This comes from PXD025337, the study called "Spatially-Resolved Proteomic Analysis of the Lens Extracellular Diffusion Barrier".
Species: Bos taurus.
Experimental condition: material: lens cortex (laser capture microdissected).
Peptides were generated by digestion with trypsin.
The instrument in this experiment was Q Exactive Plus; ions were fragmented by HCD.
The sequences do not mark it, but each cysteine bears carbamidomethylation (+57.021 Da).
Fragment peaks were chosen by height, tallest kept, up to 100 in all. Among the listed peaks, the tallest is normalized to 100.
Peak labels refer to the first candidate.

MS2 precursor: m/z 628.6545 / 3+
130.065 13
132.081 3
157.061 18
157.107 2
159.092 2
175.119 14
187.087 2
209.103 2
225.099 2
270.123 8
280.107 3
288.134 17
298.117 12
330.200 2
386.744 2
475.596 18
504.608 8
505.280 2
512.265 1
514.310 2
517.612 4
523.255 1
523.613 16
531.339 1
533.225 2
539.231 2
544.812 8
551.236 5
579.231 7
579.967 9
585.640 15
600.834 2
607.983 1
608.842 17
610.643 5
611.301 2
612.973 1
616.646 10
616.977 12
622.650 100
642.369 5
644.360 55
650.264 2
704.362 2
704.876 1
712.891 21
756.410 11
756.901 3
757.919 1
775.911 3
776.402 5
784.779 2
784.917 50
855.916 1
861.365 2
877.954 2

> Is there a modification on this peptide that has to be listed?
Modifications to report: none.

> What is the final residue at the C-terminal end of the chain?
R = arginine.

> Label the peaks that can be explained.
175.119 -> y1 | 531.339 -> y4 | 330.200 -> y5(2+) | 386.744 -> y6(2+) | 544.812 -> y9(2+) | 608.842 -> y10(2+) | 644.360 -> y11(2+) | 712.891 -> y12(2+) | 756.410 -> y13(2+) | 504.608 -> y13(3+) | 784.917 -> y14(2+) | 523.613 -> y14(3+) | 877.954 -> y15(2+) | 585.640 -> y15(3+) | 157.107 -> y1-H2O | 514.310 -> y4-NH3 | 642.369 -> y5-NH3 | 775.911 -> y14-H2O(2+) | 776.402 -> y14-NH3(2+) | 298.117 -> b2-H2O | 579.231 -> b5-H2O | 650.264 -> b6-H2O | 288.134 -> a2 | 622.650 -> p-H2O(3+) | 209.103 -> internal HA | 225.099 -> internal SH | 159.092 -> W immonium

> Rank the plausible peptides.
* EWGSHAQTSQIQSIRR [confident]